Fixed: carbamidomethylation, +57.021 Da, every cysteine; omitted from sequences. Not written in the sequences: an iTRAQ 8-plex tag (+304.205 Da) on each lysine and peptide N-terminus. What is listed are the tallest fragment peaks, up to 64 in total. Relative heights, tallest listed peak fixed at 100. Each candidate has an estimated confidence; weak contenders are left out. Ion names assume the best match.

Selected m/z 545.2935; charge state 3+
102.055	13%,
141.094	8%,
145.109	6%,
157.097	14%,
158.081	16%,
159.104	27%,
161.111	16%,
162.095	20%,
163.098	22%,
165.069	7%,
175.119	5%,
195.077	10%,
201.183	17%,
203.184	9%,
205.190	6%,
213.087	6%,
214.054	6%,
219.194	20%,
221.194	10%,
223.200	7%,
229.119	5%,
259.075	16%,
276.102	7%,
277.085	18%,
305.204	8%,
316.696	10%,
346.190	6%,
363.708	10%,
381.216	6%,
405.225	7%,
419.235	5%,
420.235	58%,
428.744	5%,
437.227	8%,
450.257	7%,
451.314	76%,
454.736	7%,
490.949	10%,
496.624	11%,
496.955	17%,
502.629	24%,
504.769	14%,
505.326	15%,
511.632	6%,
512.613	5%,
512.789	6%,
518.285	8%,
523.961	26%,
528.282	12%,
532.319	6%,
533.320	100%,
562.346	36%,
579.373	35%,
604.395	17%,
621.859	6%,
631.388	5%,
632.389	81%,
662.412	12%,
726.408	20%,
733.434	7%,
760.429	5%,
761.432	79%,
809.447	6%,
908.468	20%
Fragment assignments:
451.314  y1 +K
579.373  y2 +Q
726.408  y3 +M[Oxidation]
363.708  y3(2+)
437.227  y4(2+) +M[Oxidation]
420.235  b1 +D
533.320  b2 +L
632.389  b3 +V
761.432  b4 +E
908.468  b5 +M[Oxidation]
562.346  y2-17
662.412  y3-64
809.447  y4-64
405.225  y4-64(2+)
505.326  a2
604.395  a3
733.434  a4
523.961  precursor-64(3+)
229.119  int. VE
259.075  int. EM[Oxidation]-18
276.102  int. M[Oxidation]Q
277.085  int. EM[Oxidation]
102.055  imm(E)
First choice: DLVEM[Oxidation]M[Oxidation]QK (0.99)
Modifications: oxidation on M5 and oxidation on M6
Elemental formula: C55[13C]14H120N16[15N]2O22S2
Calculated mass: 1632.8676 Da
Mass error: -5.5 ppm
Neutral mass: 1632.859 Da
Order taken from the database: none

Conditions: Sample from Phaeodactylum tricornutum. Sample conditions: material: cells; fraction: fraction 4. Mass spectrometer: LTQ Orbitrap Velos.